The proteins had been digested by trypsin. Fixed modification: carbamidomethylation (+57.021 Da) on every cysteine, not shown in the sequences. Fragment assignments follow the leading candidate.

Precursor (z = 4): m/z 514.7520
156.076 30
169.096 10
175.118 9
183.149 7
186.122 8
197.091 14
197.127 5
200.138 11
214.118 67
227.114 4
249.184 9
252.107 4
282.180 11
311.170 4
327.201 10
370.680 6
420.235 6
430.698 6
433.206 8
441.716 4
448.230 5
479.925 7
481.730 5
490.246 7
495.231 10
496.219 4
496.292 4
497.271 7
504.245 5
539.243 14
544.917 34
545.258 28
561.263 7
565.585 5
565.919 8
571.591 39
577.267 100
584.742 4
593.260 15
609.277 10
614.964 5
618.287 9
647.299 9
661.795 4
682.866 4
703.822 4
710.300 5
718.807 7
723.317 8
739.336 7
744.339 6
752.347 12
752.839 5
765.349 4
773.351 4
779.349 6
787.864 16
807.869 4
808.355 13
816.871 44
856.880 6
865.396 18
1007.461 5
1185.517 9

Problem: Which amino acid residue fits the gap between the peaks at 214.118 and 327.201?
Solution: A residue mass of 113.084, that of leucine or isoleucine (L/I), matches the observed gap of 113.083.

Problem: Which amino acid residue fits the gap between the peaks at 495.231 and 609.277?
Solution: They sit 114.046 apart, and that matches asparagine (N) (residue mass 114.043).

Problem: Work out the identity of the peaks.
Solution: {"577.267": "y16 3+", "214.118": "b2", "816.871": "y15 2+", "544.917": "y15 3+", "156.076": "y1", "865.396": "y16 2+", "593.260": "y11 2+", "197.091": "b2-NH3", "808.355": "y15-NH3 2+", "327.201": "b3", "609.277": "y6", "495.231": "y5", "1185.517": "y11", "433.206": "y16 4+", "723.317": "y7", "186.122": "a2", "718.807": "y13 2+", "856.880": "y16-NH3 2+", "430.698": "y8 2+", "448.230": "int PVNH", "614.964": "y17 3+", "197.127": "int PV", "710.300": "y13-NH3 2+", "584.742": "y11-NH3 2+", "227.114": "y2", "311.170": "int PVN", "661.795": "y12 2+", "252.107": "int NH"}

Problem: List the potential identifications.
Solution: VNLPPVNHPNNHNNGPNAH [99%]